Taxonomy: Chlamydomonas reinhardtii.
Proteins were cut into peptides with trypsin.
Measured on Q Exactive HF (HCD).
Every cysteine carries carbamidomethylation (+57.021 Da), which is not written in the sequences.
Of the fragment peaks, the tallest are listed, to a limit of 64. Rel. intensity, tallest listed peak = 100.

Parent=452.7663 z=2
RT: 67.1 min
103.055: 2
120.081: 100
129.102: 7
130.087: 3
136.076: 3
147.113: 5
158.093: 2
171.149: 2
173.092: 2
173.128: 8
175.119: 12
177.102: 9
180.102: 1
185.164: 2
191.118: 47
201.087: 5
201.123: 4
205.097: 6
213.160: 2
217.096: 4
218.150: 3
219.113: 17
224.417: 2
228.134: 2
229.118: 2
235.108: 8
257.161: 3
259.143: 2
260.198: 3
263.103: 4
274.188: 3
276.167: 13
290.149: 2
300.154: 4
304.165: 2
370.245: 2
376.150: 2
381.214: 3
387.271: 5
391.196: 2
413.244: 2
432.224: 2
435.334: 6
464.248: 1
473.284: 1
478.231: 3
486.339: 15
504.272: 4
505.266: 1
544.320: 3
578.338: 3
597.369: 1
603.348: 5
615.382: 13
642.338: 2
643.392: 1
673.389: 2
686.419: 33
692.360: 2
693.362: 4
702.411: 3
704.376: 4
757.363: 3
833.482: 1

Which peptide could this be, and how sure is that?
AFAEVLVR
Match confidence: secure

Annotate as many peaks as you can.
120.08 -> imm. F | 158.09 -> y1-NH3+ | 173.09 -> int(AE-CO) | 175.12 -> y1+ | 185.16 -> int(VL-CO) | 191.12 -> a2+ | 201.09 -> int(AE) | 201.12 -> int(EV-CO) | 213.16 -> int(VL) | 219.11 -> b2+ | 229.12 -> int(EV) | 257.16 -> y2-NH3+ | 274.19 -> y2+ | 290.15 -> b3+ | 300.15 -> int(AEV) | 370.25 -> y3-NH3+ | 387.27 -> y3+ | 486.34 -> y4+ | 597.37 -> y5-H2O+ | 615.38 -> y5+ | 686.42 -> y6+ | 833.48 -> y7+

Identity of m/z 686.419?
The identity of the m/z 686.419 peak is y6+: the last 6 residues (AEVLVR), charge 1+.

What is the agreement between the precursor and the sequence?
The error is +0.3 ppm relative to the theoretical m/z of 452.7662.

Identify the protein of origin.
Radial spoke protein 10 (CHLRE_16g690450v5, A0A2K3CU78), residues 428 to 435.